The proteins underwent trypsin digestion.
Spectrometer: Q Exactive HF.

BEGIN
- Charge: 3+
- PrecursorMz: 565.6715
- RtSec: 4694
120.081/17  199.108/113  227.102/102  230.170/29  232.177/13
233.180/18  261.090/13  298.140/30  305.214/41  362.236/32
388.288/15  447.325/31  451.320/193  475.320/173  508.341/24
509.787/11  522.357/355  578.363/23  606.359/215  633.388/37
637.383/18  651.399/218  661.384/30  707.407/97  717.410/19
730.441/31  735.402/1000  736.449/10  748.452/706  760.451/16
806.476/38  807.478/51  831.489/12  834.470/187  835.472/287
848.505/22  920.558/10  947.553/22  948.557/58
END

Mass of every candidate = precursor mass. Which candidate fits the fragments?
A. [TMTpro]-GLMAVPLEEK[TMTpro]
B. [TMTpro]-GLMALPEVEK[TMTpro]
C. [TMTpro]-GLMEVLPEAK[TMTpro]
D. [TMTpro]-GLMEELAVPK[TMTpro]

C - [TMTpro]-GLMEVLPEAK[TMTpro]. b and y ions with a match: 4 for A, 4 for B, 10 for C and 5 for D.

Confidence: 0.99
Peak labels: internal PE-CO 199.108; internal PE 227.102; internal ME 261.090; internal PEA 298.140; whole tag 305.214; b1 362.236; a2 447.325; y1 451.320; b2 475.320; y2 522.357; a3 578.363; b3 606.359; y3-H2O 633.388; y3 651.399; a4 707.407; y4-H2O 730.441; b4 735.402; y4 748.452; a5 806.476; b5 834.470; b6 947.553